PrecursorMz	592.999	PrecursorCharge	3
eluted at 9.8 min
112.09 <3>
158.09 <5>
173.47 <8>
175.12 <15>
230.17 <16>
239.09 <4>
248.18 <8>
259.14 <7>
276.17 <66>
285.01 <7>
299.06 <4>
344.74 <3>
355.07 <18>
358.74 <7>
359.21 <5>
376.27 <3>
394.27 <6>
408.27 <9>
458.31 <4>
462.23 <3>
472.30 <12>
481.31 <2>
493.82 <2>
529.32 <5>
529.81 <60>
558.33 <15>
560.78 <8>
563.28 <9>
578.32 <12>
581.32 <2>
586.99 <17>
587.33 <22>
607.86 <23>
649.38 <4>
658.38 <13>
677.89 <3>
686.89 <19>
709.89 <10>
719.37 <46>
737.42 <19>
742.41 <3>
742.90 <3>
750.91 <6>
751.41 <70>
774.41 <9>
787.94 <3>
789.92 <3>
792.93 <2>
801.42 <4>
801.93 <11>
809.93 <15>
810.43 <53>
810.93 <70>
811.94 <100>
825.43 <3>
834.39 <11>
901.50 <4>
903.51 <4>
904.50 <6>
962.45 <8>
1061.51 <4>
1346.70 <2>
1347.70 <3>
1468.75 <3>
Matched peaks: {"175.12": "y1", "276.17": "y2", "462.23": "y4", "563.28": "y5", "719.37": "y7", "834.39": "y8", "962.45": "y9", "1061.51": "y10", "709.89": "y11++", "359.21": "b1", "358.74": "b2++", "408.27": "b3++", "472.30": "b4++", "529.81": "b5++", "558.33": "b6++", "607.86": "b7++", "658.38": "b8++", "686.89": "b9++", "751.41": "b10++", "158.09": "y1-NH3", "259.14": "y2-NH3", "649.38": "b8-H2O++", "677.89": "b9-H2O++", "742.41": "b10-H2O++", "742.90": "b10-NH3++", "792.93": "b11-H2O++", "586.99": "precursor-H2O+++", "587.33": "precursor-NH3+++", "112.09": "imm(R-NH3)", "230.17": "intact tag"}
Possible sequences:
- [TMT6plex]-EK[TMT6plex]VQDGVTGETR [very high, 99%]
Modified residues: a TMT 6/10/11-plex tag on the N-terminus and a TMT 6/10/11-plex tag on K2 | Protein match: Glycogen synthase kinase 3-like protein (CTHT_0061960, G0SE04) | Protein positions: 20-31 | Protein's organism: Chaetomium thermophilum

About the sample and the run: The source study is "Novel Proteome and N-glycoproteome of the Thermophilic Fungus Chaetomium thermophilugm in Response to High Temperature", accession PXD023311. Biological source: Thermochaetoides thermophila. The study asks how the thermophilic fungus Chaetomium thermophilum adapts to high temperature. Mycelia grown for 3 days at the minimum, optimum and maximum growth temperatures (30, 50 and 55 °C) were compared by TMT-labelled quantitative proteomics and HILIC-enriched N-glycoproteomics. The protease used was trypsin. How were the spectra acquired? On Q Exactive Plus, using HCD.